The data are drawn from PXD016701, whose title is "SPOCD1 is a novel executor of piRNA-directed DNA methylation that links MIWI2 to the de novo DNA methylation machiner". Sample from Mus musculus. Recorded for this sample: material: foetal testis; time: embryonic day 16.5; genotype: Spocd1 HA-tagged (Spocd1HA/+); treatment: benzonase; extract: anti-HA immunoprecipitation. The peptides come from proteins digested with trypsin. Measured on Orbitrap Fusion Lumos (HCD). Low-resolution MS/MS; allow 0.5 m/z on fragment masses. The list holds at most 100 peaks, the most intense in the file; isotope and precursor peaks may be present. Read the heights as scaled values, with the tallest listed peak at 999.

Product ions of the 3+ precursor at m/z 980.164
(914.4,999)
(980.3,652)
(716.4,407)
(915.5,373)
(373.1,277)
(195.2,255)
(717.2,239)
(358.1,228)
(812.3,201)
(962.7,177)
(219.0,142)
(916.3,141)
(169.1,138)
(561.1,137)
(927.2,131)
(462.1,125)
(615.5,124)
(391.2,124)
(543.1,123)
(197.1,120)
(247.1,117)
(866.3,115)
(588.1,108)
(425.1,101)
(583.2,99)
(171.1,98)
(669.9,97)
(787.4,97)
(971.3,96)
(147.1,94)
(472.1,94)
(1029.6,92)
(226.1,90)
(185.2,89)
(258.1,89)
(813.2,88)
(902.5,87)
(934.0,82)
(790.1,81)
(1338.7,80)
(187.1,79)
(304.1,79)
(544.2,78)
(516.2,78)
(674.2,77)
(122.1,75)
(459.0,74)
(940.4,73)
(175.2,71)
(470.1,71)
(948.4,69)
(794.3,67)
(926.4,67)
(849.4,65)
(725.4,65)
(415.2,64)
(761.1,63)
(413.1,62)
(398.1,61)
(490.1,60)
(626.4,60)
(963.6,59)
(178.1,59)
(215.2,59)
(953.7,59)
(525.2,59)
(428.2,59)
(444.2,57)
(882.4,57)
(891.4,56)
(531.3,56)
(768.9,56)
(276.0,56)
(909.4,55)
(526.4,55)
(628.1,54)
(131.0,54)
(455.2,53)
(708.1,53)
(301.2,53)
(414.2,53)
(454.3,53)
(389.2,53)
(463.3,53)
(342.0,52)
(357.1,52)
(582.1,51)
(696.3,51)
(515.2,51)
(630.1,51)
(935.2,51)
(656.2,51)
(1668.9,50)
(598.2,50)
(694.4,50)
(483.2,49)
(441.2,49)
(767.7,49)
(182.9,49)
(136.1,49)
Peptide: DMGSVALDPEAGKGNASPVLDPSDLILTR
Match confidence: very high
PTMs: none; Monoisotopic mass: 2937.4754 Da; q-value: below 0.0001; Source protein: GPN-loop GTPase 1 (Gpn1, Q8VCE2); Position in protein: 298-326; Taxon: Mus musculus; Order not shown by the fragments: D1-M2, D8-E10, G12-S17, V19-L20, P22-D24, L27-T28
Peak assignments: 914.4 y8, 915.5 y8 M+1, 373.1 b4-H2O, 195.2 y3²⁺, 962.7 y19²⁺, 219.0 a2, 561.1 b6, 927.2 y18²⁺, 615.5 y5, 391.2 b4, 247.1 b2, 669.9 y12²⁺, 472.1 b5-H2O, 1029.6 y9, 258.1 y2-H2O, 1338.7 y12, 304.1 b3, 674.2 b7, 175.2 y1, 849.4 b18²⁺, 490.1 b5, 389.2 y3